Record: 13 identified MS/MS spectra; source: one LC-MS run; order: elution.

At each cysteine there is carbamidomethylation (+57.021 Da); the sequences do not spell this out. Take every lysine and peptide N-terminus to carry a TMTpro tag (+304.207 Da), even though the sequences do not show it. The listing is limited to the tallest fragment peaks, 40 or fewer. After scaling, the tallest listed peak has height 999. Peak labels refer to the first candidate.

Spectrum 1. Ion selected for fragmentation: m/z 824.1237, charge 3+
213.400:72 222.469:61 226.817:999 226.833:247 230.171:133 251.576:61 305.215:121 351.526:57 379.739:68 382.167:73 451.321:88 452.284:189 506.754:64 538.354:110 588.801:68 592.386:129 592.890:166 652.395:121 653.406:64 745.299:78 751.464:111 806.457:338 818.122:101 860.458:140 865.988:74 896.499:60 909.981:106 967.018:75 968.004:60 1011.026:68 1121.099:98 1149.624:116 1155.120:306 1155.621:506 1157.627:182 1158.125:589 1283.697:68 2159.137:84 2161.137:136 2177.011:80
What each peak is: b1+ at 452.284; y5++ iso1 at 592.890; b11++ at 860.458; y5++ at 592.386; cleaved tag at 305.215; y3+ at 652.395; y4+ at 751.464; y2+ at 538.354; b12++ at 909.981; precursor-H2O+++ at 818.122; y1+ at 451.321; b13++ at 967.018
Interpretation: FTSTGESASDKVNSK, probability 0.90
Elemental formula: C88[13C]21H179N21[15N]6O36
Bond coverage: 6 of 14
Protein match: UPF0337 protein Bd3330 (Bd3330, Q6MI44)
Residues: 69-83
Measured neutral mass: 2469.349 Da

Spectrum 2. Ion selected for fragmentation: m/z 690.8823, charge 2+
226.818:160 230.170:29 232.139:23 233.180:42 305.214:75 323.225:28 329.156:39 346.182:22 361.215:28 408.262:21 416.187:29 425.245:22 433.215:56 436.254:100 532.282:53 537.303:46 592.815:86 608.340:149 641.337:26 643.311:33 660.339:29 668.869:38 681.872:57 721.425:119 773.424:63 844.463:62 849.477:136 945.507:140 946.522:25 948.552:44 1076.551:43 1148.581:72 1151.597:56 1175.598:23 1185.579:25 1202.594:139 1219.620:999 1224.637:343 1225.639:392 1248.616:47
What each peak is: b3+ at 608.340; y9+ at 945.507; b5+ at 849.477; b4+ at 721.425; b1+ at 436.254; cleaved tag at 305.214; y7+ at 773.424; y8+ at 844.463; precursor-H2O++ at 681.872; y4+ at 433.215; y5+ at 532.282; b2+ at 537.303; b6+ at 948.552; y3-NH3+ at 329.156; y6-NH3+ at 643.311; y4-NH3+ at 416.187; y6+ at 660.339; y2+ at 232.139; y3+ at 346.182; a1+ at 408.262
Interpretation: MTALQVSNGR, probability 0.99
Elemental formula: C51[13C]7H102N16[15N]2O18S
Bond coverage: 8 of 9
Protein match: DUF2066 domain-containing protein (Bd2077, Q6MLD5)
Residues: 245-254
Measured neutral mass: 1379.750 Da

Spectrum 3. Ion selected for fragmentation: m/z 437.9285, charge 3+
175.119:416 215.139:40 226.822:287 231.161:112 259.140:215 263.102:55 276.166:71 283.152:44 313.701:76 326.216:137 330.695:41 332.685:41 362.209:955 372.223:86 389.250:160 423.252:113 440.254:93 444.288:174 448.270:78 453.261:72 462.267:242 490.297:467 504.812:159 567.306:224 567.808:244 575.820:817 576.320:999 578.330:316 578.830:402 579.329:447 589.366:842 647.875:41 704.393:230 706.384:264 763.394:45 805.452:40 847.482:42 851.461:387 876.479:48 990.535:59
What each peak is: b3++ at 362.209; y5+ at 589.366; y4+ at 490.297; y1+ at 175.119; y7+ at 851.461; b3-NH3+ at 706.384; b5++ at 462.267; y6+ at 704.393; y2-NH3+ at 259.140; y3+ at 389.250; b1++ at 231.161; y3-NH3+ at 372.223; b5-H2O++ at 453.261; y2+ at 276.166; int FD at 263.102; int TL at 215.139; b4-NH3+ at 805.452
Interpretation: RFDVTLTR, probability 0.99
Elemental formula: C52[13C]7H99N15[15N]2O16
Bond coverage: 7 of 7
Protein match: Tail-specific protease (prc, Q6MP94)
Residues: 320-327
Measured neutral mass: 1310.764 Da

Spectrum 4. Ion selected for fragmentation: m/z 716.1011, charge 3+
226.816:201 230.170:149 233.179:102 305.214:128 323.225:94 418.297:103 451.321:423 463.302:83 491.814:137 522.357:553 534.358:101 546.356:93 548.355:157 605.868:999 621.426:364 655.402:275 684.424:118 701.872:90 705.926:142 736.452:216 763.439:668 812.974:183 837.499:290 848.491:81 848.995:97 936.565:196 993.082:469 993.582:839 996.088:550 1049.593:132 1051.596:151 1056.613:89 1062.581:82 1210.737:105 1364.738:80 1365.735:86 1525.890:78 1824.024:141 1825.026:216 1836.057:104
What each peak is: b6++ at 605.868; b9++ at 763.439; y2+ at 522.357; y1+ at 451.321; y3+ at 621.426; y5+ at 837.499; b7++ at 655.402; y4+ at 736.452; y6+ at 936.565; b10++ at 812.974; b5++ at 548.355; y7+ at 1051.596; b8++ at 705.926; b4++ at 491.814; cleaved tag at 305.214; b6+ at 1210.737; b11++ iso1 at 848.995; b3++ at 463.302; b11++ at 848.491
Interpretation: KTSGIDVTDVAK, probability 0.99
Elemental formula: C76[13C]21H167N17[15N]6O29
Bond coverage: 9 of 11
Protein match: Glycine dehydrogenase (decarboxylating) (gcvP, Q6MPZ6)
Residues: 821-832
Measured neutral mass: 2145.281 Da

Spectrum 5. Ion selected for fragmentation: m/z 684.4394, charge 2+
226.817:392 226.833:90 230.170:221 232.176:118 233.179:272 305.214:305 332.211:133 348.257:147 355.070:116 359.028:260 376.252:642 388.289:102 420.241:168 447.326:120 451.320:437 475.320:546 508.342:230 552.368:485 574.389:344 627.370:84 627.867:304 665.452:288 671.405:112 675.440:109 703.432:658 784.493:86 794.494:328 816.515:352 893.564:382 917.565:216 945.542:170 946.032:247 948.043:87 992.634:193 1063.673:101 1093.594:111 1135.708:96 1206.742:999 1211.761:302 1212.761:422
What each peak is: b4+ at 703.432; b1+ at 376.252; b2+ at 475.320; y2+ at 552.368; y1+ at 451.320; y5+ at 893.564; b5+ at 816.515; b3+ at 574.389; y4+ at 794.494; cleaved tag at 305.214; y3+ at 665.452; b6+ at 917.565; y6+ at 992.634; a1+ at 348.257; a2+ at 447.326; precursor-H2O++ at 675.440
Interpretation: AVVEITK, probability 0.99
Elemental formula: C50[13C]14H112N10[15N]4O17
Bond coverage: 6 of 6
Protein match: Thioredoxin (trx, Q6MRB6)
Residues: 2-8
Measured neutral mass: 1366.864 Da

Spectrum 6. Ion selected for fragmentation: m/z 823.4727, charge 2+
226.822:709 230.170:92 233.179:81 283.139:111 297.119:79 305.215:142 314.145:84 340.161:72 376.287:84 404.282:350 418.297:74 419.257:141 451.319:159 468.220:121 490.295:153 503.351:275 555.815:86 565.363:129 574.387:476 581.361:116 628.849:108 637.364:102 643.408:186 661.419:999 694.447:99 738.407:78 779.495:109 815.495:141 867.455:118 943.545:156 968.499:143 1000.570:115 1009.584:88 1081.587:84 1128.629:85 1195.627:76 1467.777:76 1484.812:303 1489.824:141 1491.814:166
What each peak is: y3-NH3+ at 661.419; y1+ at 451.319; b2+ at 490.295; b6+ at 968.499; cleaved tag at 305.215; b1+ at 419.257; y2+ at 565.363; b5+ at 867.455; y4+ at 779.495; b3+ at 637.364; y6+ at 1009.584; b7+ at 1081.587; b4+ at 738.407; b8+ at 1195.627
Interpretation: NAFTETLNK, probability 0.99
Elemental formula: C61[13C]14H122N14[15N]4O22
Bond coverage: 8 of 8
Protein match: YgiD protein (ygiD, Q6MP60)
Residues: 21-29
Measured neutral mass: 1644.931 Da

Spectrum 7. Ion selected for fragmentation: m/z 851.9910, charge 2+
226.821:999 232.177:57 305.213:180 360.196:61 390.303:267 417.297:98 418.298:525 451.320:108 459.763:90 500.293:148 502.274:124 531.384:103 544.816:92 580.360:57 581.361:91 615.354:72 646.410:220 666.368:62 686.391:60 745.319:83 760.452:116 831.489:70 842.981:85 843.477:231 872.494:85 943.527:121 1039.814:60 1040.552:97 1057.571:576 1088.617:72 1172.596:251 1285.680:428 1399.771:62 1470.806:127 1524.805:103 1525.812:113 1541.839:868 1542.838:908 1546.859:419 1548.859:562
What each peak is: y11+ at 1057.571; b1+ at 418.298; y13+ at 1285.680; a1+ at 390.303; y12+ at 1172.596; precursor-NH3++ at 843.477; b3+ at 646.410; cleaved tag at 305.213; y5+ at 502.274; y10+ at 943.527; b4+ at 760.452; b2+ at 531.384; y11-NH3+ at 1040.552; precursor-H2O++ at 842.981; y9+ at 872.494; b8+ at 1088.617; y6+ at 615.354; b5+ at 831.489; y3+ at 360.196; y7+ at 686.391
Interpretation: IIDNASVAIAAANR, probability 0.99
Elemental formula: C67[13C]7H128N20[15N]2O23
Bond coverage: 9 of 13
Protein match: 2-methylcitrate dehydratase (Bd2500, Q6MKA6)
Residues: 47-60
Measured neutral mass: 1701.967 Da

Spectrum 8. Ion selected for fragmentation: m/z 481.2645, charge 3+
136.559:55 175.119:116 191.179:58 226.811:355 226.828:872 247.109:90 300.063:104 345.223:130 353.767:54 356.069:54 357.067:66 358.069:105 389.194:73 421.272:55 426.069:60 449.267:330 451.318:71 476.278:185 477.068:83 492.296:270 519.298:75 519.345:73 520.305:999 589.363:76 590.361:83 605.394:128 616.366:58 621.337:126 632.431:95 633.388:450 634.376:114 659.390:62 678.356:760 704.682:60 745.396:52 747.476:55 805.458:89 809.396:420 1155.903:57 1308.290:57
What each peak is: b3+ at 520.305; y6+ at 678.356; b4+ at 633.388; y7+ at 809.396; b2+ at 449.267; y4+ at 492.296; y3+ at 345.223; a4+ at 605.394; y5+ at 621.337; y1+ at 175.119; a2+ at 421.272
Interpretation: GSAIMGEFGLR, probability 0.99
Elemental formula: C57[13C]7H105N15[15N]2O18S
Bond coverage: 8 of 10
Protein match: Uncharacterized protein (Bd2525, Q6MK85)
Residues: 293-303
Measured neutral mass: 1440.772 Da

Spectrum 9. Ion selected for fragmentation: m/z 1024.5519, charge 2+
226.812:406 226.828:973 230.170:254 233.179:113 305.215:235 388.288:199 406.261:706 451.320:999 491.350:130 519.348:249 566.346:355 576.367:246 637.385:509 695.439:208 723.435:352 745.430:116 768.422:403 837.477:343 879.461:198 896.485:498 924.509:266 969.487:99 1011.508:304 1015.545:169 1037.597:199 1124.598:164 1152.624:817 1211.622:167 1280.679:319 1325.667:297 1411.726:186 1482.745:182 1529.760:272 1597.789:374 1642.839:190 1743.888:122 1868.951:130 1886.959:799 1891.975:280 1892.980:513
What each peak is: y1+ at 451.320; b8+ at 1152.624; b1+ at 406.261; y3+ at 637.385; y5+ at 896.485; y4+ at 768.422; b12+ at 1597.789; y2+ at 566.346; b4+ at 723.435; b5+ at 837.477; b9+ at 1280.679; y6+ at 1011.508; y9+ at 1325.667; y11+ at 1529.760; b6+ at 924.509; b2+ at 519.348; b3+ at 576.367; cleaved tag at 305.215; a4+ at 695.439; b7+ at 1037.597; y5-NH3+ at 879.461; y12+ at 1642.839; b10+ at 1411.726; b11+ at 1482.745; precursor-H2O++ at 1015.545; y8+ at 1211.622; y7+ at 1124.598; a2+ at 491.350
Interpretation: TLGFNSLDQMADK, probability 0.99
Elemental formula: C77[13C]14H148N18[15N]4O28S
Bond coverage: 12 of 12
Protein match: Glycine dehydrogenase (decarboxylating) (gcvP, Q6MPZ6)
Residues: 30-42
Measured neutral mass: 2047.089 Da

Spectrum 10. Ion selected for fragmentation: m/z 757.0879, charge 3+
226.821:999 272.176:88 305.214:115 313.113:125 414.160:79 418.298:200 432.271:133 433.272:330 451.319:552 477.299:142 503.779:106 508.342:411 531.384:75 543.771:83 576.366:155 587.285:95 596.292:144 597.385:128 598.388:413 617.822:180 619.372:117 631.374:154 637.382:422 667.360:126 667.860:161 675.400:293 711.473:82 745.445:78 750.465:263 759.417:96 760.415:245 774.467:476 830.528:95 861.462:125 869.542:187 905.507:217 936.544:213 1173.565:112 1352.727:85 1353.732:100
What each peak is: y1+ at 451.319; b5+ at 774.467; y3+ at 637.382; y2+ at 508.342; b4+ at 675.400; y4+ at 750.465; b6+ at 905.507; y5+ at 936.544; b1+ at 418.298; y3-H2O+ at 619.372; cleaved tag at 305.214
Interpretation: IEAGVMTNNVWLEGK, probability 0.99
Elemental formula: C89[13C]14H167N21[15N]4O29S
Bond coverage: 9 of 14
Protein match: TonB-dependent receptor (Bd1572, Q6MMQ4)
Residues: 180-194
Measured neutral mass: 2268.242 Da

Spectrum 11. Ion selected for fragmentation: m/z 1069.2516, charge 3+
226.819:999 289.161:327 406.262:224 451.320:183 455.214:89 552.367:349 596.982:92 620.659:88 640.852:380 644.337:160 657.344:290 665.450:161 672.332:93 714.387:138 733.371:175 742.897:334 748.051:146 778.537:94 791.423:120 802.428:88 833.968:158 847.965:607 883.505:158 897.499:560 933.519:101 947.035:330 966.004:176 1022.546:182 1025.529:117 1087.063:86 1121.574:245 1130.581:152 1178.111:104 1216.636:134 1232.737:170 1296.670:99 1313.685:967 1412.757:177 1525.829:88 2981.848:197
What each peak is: y12+ at 1313.685; b10++ at 847.965; b11++ at 897.499; b6++ at 640.852; b8++ at 742.897; b12++ at 947.035; y2+ at 289.161; y12++ at 657.344; b1+ at 406.262; y13+ at 1412.757; b4+ at 733.371; b7++ at 714.387; y11+ at 1216.636; b9++ at 791.423; y8+ at 933.519; y12-NH3+ at 1296.670
Interpretation: TPDDKDFGPLVVPPGEVFLLGDNR, probability 0.99
Elemental formula: C134[13C]14H231N31[15N]4O43
Bond coverage: 12 of 23
Protein match: Signal peptidase I (B9G79_14245, A0A1Z3NB38)
Residues: 149-172
Measured neutral mass: 3204.733 Da

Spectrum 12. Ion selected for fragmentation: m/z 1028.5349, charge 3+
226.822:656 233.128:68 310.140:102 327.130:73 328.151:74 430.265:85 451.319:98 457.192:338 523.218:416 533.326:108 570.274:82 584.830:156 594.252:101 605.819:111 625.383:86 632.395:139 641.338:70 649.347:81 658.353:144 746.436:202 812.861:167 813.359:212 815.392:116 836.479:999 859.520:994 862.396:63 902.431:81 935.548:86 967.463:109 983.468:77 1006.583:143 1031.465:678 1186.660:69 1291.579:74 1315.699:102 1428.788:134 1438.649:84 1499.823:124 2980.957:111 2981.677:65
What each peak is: y5+ at 836.479; b6+ at 1031.465; int PYFD at 523.218; y7+ at 1006.583; b4+ at 815.392; b6-CH4SO+ at 967.463; int PYFDA at 594.252; y1+ at 451.319; y3+ at 625.383; y6+ at 935.548; b9+ at 1438.649; b5+ at 902.431; b8+ at 1291.579
Interpretation: TM(ox)DFSEPYFDAVQLIAVPNSSK, probability 0.90
Elemental formula: C127[13C]14H217N27[15N]4O43S
Bond coverage: 10 of 21
Protein match: Glutamine transport system substrate-binding protein (glnH, Q6MPM3)
Residues: 113-134
Measured neutral mass: 3082.583 Da

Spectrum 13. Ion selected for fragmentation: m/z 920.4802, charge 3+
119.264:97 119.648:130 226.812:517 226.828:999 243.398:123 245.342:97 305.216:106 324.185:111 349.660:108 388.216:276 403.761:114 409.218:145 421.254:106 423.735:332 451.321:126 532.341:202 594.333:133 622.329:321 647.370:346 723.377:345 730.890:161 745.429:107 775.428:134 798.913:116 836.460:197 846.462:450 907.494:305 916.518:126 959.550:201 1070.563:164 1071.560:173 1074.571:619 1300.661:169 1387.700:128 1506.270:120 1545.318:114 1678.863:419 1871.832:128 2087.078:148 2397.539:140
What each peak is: b7+ at 1074.571; b5+ at 846.462; b3+ at 647.370; y7+ at 723.377; y6+ at 622.329; y9+ at 907.494; b2+ at 532.341; b6+ at 959.550; y8+ at 836.460; y10+ iso1 at 1071.560; y12+ at 1300.661; y10+ at 1070.563; y3+ at 409.218; b4+ at 775.428; y13+ at 1387.700; cleaved tag at 305.216
Interpretation: NLDQALDIANSTEYALTGGVFSR, probability 0.99
Elemental formula: C114[13C]7H192N30[15N]2O41
Bond coverage: 14 of 22
Protein match: L-glutamate gamma-semialdehyde dehydrogenase (putA, Q6MNK1)
Residues: 886-908
Measured neutral mass: 2758.419 Da

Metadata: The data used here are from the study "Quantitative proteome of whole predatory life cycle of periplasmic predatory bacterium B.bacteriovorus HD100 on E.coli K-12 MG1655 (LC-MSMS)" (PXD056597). The analysed material came from Bdellovibrio bacteriovorus HD100. Experimental condition: strain: HD100 and K-12 MG1655; material: cell pellet; genotype: wild type; medium: Ca/HEPES buffer. Cleaved with trypsin. Instrument for these spectra: Orbitrap Fusion Lumos.